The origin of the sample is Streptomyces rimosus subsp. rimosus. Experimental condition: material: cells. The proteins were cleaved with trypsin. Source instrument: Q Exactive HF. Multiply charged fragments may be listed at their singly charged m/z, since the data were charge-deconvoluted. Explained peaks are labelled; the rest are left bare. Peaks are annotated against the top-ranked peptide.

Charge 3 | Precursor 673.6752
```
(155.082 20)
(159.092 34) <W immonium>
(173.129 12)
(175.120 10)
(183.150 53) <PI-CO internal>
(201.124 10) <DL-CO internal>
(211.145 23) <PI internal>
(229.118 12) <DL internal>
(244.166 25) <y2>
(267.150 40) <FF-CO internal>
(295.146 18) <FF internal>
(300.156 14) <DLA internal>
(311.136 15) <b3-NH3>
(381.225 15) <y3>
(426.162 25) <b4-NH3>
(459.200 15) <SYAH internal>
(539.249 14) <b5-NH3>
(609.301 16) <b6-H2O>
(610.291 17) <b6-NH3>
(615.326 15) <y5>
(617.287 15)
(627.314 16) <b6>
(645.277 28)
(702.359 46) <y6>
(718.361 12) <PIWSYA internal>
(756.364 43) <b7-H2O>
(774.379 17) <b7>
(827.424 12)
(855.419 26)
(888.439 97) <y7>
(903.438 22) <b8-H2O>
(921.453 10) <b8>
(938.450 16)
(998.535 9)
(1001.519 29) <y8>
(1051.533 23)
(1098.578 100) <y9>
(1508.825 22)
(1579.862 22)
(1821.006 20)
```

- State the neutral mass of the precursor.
  (m/z − 1.00728) × 3 = 2018.004 Da.

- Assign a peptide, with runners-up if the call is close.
  QAQDLAFFPIWSYAHPK (prob. 99%)

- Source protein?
  Taurine--pyruvate aminotransferase (tpa1, A0ABY3YX91), residues 73 to 89.

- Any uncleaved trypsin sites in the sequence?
  None were missed.

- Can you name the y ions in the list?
  y2, y3, y5, y6, y7, y8 and y9.